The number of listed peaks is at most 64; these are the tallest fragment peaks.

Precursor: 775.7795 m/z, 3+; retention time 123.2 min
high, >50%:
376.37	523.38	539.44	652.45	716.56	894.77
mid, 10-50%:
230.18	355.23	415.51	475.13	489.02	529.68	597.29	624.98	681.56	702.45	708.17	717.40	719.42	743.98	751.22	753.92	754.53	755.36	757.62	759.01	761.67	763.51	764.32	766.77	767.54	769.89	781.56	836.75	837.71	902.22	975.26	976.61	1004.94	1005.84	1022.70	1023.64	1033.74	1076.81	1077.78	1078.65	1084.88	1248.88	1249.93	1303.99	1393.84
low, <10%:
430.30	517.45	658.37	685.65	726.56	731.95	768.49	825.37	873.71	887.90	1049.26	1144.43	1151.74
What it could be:
1) [TMT6plex]-K[TMT6plex]IEFTPEQIEEFK[TMT6plex] | very high
PTMs: a TMT 6/10/11-plex tag on the N-terminus, a TMT 6/10/11-plex tag on K1 and a TMT 6/10/11-plex tag on K13
Molecular formula: C100[13C]12H176N19[15N]3O30
Monoisotopic mass: 2324.3236 Da
Explained intensity: 59%
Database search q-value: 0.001
Source protein: Myosin light chain 3 (Myl3, P09542)
Location: 52-64
Species: Mus musculus
Observed mass: 2324.317 Da
Stretches of unproven order: K1-E3
Ions assigned:
376.37: y1
523.38: y2
652.45: y3
781.56: y4
894.77: y5
1022.70: y6
1151.74: y7
1248.88: y8
624.98: y8^2
415.51: b3^2
976.61: b4
489.02: b4^2
1077.78: b5
539.44: b5^2
1303.99: b7
716.56: b8^2
837.71: b10^2
902.22: b11^2
763.51: y4-H2O
769.89: precursor-H2O^3
764.32: y4-H2O iso1
1023.64: y6 iso1
1078.65: b5 iso1
1249.93: y8 iso1

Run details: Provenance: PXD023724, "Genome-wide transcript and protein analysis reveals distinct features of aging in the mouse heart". The sample was taken from Mus musculus. Whole hearts lysed in SDS buffer, reduced/alkylated, methanol/chloroform precipitated, Lys-C/trypsin digested, TMT 10-plex labelled, basic reversed-phase fractionated into 24 fractions, LC-MS/MS on Orbitrap Fusion. Digestion: trypsin. Recorded with CID fragmentation (instrument: Orbitrap Fusion). Fragment masses are of low resolution, good to about 0.5 m/z.